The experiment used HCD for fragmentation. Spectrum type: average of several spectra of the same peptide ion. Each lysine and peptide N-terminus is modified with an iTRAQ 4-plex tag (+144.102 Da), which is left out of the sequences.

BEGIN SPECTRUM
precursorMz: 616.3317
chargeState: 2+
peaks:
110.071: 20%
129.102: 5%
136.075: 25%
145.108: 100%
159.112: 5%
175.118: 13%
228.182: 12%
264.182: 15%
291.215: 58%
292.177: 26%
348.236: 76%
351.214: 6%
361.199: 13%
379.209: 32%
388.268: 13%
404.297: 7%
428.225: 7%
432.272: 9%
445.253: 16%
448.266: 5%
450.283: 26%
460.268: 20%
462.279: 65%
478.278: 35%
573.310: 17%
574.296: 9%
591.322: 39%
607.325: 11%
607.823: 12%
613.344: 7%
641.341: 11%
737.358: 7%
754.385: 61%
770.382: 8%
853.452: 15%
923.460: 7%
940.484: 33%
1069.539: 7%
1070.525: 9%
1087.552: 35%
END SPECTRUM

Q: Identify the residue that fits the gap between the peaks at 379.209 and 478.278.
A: Difference 99.069, in line with valine (V) (residue mass 99.068).

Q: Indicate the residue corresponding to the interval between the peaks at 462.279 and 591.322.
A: The residue matching the gap of 129.043 is glutamate (E), residue mass 129.043.

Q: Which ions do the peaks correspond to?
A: y1 +K 291.215, y2 +G 348.236, y3 +N 462.279, y4 +E 591.322, y5 +Y 754.385, y6 +V 853.452, y7 +S 940.484, b1 +F 292.177, b2 +S 379.209, b3 +V 478.278, b4 +Y 641.341, b5 +E 770.382, y3-NH3 445.253, y4-H2O 573.310, y4-NH3 574.296, y5-NH3 737.358, b2-H2O 361.199, b3-H2O 460.268, a1 264.182, a2 351.214, a3 450.283, a4 613.344, precursor-H2O++ 607.325, precursor-NH3++ 607.823, Y immonium 136.075, intact tag 145.108

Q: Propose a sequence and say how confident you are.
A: FSVYENGK 99%

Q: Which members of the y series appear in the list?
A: y1, y2, y3, y4, y5, y6 and y7.

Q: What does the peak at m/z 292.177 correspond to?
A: m/z 292.177 is due to b1, that is, the first residue (F), charge 1+.